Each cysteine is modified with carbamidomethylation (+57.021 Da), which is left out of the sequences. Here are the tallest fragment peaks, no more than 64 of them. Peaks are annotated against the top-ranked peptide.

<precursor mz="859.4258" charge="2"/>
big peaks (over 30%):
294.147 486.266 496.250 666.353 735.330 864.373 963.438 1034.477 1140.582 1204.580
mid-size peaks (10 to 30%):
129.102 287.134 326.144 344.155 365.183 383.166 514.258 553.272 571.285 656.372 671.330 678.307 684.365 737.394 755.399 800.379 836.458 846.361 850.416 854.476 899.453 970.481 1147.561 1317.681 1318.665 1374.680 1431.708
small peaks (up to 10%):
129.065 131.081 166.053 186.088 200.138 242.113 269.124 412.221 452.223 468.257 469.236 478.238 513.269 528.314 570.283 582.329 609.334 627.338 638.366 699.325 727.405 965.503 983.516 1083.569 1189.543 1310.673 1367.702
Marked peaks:
m/z 129.07: b2
m/z 166.05: y1
m/z 186.09: b3
m/z 200.14: internal AK
m/z 242.11: internal GPS
m/z 269.12: b4-18
m/z 287.13: b4
m/z 294.15: y2
m/z 326.14: b5-18
m/z 344.16: b5
m/z 365.18: y3
m/z 383.17: b6-18
m/z 486.27: a7
m/z 496.25: b7-18
m/z 514.26: b7
m/z 553.27: b8-18
m/z 571.29: b8
m/z 656.37: a9
m/z 666.35: b9-18
m/z 671.33: y7-64
m/z 678.31: y6
m/z 684.37: b9
m/z 727.41: a10
m/z 735.33: y7
m/z 737.39: b10-18
m/z 755.40: b10
m/z 800.38: y8-64
m/z 836.46: b11-18
m/z 846.36: y8-18
m/z 850.42: parent-18^2+
m/z 854.48: b11
m/z 864.37: y8
m/z 963.44: y9
m/z 965.50: b12-18
m/z 970.48: y10-64
m/z 983.52: b12
m/z 1034.48: y10
m/z 1083.57: y11-64
m/z 1140.58: y12-64
m/z 1147.56: y11
m/z 1204.58: y12
m/z 1367.70: y15-64
m/z 1374.68: y14
m/z 1431.71: y15
Possible sequences: {"GAGTGGLGLAVEGPSEAKM(ox)": "almost certain, 99%"}
Modifications: oxidation on M19
Chemical formula: C71H120N20O27S
Error: +1.0 ppm
Intensity explained: 86%
Species: Homo sapiens
Residues whose order the peaks leave open: G1-A2, G6-L7, P14-E16

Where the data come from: Sample source (organism): Homo sapiens. The experiment used HCD for fragmentation.